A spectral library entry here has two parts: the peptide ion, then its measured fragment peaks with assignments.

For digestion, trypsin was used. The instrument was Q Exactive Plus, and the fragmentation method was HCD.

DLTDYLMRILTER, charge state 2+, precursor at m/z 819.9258
110.071 <0.093>
116.342 <0.086>
120.081 <0.405>
121.798 <0.080>
129.102 <0.132>
136.075 <0.447> imm(Y)
159.091 <0.167>
175.119 <0.251> y1
197.129 <0.136>
201.123 <1.000> a2
203.086 <0.072>
217.082 <0.134> int(TD)
227.530 <0.217>
229.118 <0.510> b2
242.582 <0.083>
277.690 <0.094>
304.162 <0.089> y2
312.157 <0.134> b3-H2O
330.162 <0.129> b3
380.143 <0.136> int(TDY)
405.209 <0.344> y3
427.181 <0.158> b4-H2O
445.188 <0.110> b4
518.291 <0.278> y4
608.259 <0.178> b5
610.344 <0.083>
631.373 <0.325> y5
787.465 <0.377> y6
918.505 <0.812> y7
1031.584 <0.606> y8
1126.149 <0.106>
1194.637 <0.276> y9
1195.656 <0.178>
1309.677 <0.325> y10
1410.694 <0.120>
1451.004 <0.119>
Confidence in the match: 90%

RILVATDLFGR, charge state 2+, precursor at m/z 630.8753
101.071 <0.268>
102.055 <0.129>
110.071 <0.306>
112.087 <0.128> imm(R-NH3)
115.087 <0.105>
120.081 <1.000> imm(F)
129.102 <0.686>
130.065 <0.156>
130.086 <0.117>
136.076 <0.374>
143.118 <0.142>
147.113 <0.195>
157.108 <0.228> y1-H2O
157.133 <0.160>
158.092 <0.144> y1-NH3
159.076 <0.201>
159.092 <0.218>
171.113 <0.166>
173.128 <0.142>
175.119 <0.664> y1
183.113 <0.132>
183.149 <0.143>
185.129 <0.118>
187.071 <0.168>
187.144 <0.161>
197.129 <0.115>
199.180 <0.132>
201.124 <0.153>
211.144 <0.108>
215.137 <0.108>
225.171 <0.139>
226.118 <0.159>
234.124 <0.471>
262.118 <0.165>
272.172 <0.175>
288.202 <0.713>
299.171 <0.171>
325.187 <0.147>
492.292 <0.774> y4
500.285 <0.281>
566.295 <0.156>
622.362 <0.519> prec-NH3 2+
655.389 <0.466>
679.379 <0.231>
752.439 <0.106> b7-NH3
753.390 <0.139>
768.472 <0.263>
769.458 <0.994> b7
779.400 <0.139> y7
780.422 <0.575>
815.473 <0.136>
861.461 <0.130>
878.477 <0.120> y8
882.542 <0.146> b8
892.443 <0.121>
893.509 <0.402>
896.530 <0.411>
949.508 <0.223>
964.547 <0.345>
991.559 <0.169> y9
997.579 <0.469>
1086.651 <0.104>
1104.642 <0.237> y10
1149.615 <0.118>
Confidence in the match: 99%